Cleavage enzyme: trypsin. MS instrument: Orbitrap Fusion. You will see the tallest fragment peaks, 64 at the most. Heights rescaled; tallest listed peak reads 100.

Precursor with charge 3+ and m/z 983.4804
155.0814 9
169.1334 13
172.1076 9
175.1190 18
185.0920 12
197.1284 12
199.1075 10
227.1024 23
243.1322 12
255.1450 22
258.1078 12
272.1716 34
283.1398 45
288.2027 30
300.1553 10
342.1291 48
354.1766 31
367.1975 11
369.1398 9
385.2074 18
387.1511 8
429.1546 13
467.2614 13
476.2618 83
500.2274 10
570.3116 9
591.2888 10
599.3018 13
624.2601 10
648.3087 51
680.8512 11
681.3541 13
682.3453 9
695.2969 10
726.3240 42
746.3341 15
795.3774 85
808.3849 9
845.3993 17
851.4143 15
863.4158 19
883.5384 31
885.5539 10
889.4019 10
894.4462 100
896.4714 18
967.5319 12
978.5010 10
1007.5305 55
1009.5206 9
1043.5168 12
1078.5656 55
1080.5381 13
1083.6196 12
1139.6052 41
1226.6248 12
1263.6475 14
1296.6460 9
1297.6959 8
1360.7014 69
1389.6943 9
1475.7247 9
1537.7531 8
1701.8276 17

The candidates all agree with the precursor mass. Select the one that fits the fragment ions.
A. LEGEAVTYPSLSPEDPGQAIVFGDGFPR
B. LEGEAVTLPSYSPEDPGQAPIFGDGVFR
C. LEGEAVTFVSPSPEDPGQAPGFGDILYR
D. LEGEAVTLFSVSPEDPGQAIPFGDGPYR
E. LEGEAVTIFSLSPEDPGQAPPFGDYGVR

A
Matched b and y ion counts: 20 for A, 13 for B, 5 for C, 5 for D and 5 for E.

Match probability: 99%
Annotated peaks:
* 175.1190 = y1
* 272.1716 = y2
* 476.2618 = y4
* 591.2888 = y5
* 648.3087 = y6
* 795.3774 = y7
* 894.4462 = y8
* 1007.5305 = y9
* 1078.5656 = y10
* 1263.6475 = y12
* 1360.7014 = y13
* 680.8512 = y13^2+
* 1475.7247 = y14
* 1701.8276 = y16
* 851.4143 = y16^2+
* 1043.5168 = y20^2+
* 243.1322 = b2
* 300.1553 = b3
* 599.3018 = b6
* 863.4158 = b8
* 255.1450 = y2-NH3
* 682.3453 = b7-H2O
* 845.3993 = b8-H2O
* 155.0814 = internal PG
* 185.0920 = internal PS
* 199.1075 = internal PE-CO
* 227.1024 = internal PE
* 258.1078 = internal GEA
* 283.1398 = internal PGQ
* 342.1291 = internal PED
* 354.1766 = internal PGQA
* 385.2074 = internal PSLS
* 387.1511 = internal EGEA
* 467.2614 = internal PGQAI
* 624.2601 = internal PEDPGQ
* 681.3541 = y13^2+ isotope